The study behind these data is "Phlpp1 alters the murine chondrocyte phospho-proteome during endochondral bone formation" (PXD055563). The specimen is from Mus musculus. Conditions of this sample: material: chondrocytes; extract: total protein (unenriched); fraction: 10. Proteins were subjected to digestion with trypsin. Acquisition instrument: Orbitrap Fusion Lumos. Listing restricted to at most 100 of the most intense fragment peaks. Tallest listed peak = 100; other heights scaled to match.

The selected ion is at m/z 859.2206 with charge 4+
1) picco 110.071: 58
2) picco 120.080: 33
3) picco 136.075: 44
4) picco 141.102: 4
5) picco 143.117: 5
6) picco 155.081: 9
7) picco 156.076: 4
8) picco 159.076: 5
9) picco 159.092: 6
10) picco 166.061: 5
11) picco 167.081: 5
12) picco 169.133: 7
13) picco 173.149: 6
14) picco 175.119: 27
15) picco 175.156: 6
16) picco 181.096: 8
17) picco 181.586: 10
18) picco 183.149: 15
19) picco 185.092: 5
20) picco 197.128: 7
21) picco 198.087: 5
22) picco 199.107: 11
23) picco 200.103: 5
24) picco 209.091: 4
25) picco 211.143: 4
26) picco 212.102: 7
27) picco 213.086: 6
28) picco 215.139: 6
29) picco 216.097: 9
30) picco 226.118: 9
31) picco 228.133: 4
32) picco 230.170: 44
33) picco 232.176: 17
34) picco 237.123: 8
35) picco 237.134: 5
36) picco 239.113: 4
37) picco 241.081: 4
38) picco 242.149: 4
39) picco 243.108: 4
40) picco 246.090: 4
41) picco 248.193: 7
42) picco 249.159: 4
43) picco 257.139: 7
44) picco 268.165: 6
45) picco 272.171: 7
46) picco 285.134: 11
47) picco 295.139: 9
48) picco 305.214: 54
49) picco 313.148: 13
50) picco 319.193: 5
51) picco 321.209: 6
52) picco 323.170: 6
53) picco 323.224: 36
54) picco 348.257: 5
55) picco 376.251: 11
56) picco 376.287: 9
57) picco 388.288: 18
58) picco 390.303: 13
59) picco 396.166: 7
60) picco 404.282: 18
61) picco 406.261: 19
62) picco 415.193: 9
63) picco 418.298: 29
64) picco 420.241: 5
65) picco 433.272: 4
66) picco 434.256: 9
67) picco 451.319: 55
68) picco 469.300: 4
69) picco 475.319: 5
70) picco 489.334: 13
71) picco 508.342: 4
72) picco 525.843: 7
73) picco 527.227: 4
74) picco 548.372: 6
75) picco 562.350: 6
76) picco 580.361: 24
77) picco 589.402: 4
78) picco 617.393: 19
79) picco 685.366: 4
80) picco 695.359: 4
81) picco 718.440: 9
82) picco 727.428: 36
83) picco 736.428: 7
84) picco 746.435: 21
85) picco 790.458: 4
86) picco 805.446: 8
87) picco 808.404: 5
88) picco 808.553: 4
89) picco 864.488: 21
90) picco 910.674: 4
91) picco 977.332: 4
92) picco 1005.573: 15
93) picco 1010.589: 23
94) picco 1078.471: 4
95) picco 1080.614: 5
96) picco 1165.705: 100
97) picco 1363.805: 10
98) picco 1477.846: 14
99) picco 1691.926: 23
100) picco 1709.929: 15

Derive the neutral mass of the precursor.
The value is 3432.853 Da, the product of (m/z − 1.00728) and 4.

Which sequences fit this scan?
[+304.2071]-AK[+304.2071]ELDPTNMTYITNQAAVHFEK[+304.2071]
Chance of being right: 99%

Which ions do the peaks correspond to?
1165.705 [b_5], 110.071 [imm(H)], 451.319 [y_1], 305.214 [whole tag], 136.075 [imm(Y)], 727.428 [y_3], 120.080 [imm(F)], 580.361 [y_2], 1691.926 [b_10-18], 864.488 [y_4], 1709.929 [b_10], 1477.846 [b_8], 313.148 [int PTN], 376.251 [b_1], 1363.805 [b_7], 295.139 [int PTN-18], 415.193 [int TNQA], 525.843 [b_4(2+)], 562.350 [y_2-18], 348.257 [a_1], 242.149 [int AAV], 469.300 [b_3(2+)], 790.458 [int K[+304.2071]ELD], 808.553 [b_2]

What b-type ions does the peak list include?
b1, b2, b3, b4, b5, b7, b8 and b10.

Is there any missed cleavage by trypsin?
It contains 1, located after K2.